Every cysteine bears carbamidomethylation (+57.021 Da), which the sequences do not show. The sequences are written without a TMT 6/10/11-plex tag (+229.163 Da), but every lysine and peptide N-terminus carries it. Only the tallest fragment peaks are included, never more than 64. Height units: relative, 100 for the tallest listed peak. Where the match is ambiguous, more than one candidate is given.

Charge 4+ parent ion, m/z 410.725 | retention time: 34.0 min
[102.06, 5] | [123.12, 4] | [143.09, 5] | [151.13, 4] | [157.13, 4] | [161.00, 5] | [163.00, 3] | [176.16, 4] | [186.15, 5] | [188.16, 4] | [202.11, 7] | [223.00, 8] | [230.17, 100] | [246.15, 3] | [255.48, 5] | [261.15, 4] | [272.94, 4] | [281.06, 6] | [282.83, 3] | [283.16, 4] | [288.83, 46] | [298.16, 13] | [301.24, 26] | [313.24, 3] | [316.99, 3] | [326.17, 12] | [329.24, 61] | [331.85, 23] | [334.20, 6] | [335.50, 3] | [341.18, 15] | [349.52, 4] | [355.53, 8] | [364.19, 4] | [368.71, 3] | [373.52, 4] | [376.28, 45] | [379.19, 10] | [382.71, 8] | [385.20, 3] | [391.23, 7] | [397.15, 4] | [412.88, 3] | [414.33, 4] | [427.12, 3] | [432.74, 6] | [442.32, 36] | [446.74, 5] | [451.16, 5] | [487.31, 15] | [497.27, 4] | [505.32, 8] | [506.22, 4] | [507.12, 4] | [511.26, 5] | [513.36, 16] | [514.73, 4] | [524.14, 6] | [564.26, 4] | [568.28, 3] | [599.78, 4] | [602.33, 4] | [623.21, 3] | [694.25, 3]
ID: VLAVNQENEK + a calcium ion in place of two protons (+37.947 Da) (site open), probable
Source protein: Alpha-actinin-3 (Actn3, O88990)
Species: Mus musculus
Peak labels:
| m/z | ion |
|---|---|
| 376.28 | y1 |
| 505.32 | y2 |
| 514.73 | y6²⁺ |
| 564.26 | y7²⁺ |
| 599.78 | y8²⁺ |
| 329.24 | b1 |
| 442.32 | b2 |
| 513.36 | b3 |
| 487.31 | y2-H2O |
| 602.33 | y3-NH3 |
| 506.22 | y6-NH3²⁺ |
| 301.24 | a1 |
| 414.33 | a2 |
| 524.14 | NQE(+37.95)N internal |
| 102.06 | immonium E |
| 230.17 | cleaved tag |

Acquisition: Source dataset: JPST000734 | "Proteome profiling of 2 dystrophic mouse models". The sample under study is from Mus musculus. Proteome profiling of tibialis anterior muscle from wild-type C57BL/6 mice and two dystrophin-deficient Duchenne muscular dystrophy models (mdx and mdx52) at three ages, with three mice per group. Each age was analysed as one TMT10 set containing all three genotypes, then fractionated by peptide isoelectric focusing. Protein cleavage by trypsin. Precursors were fragmented using HCD; instrument: Q Exactive.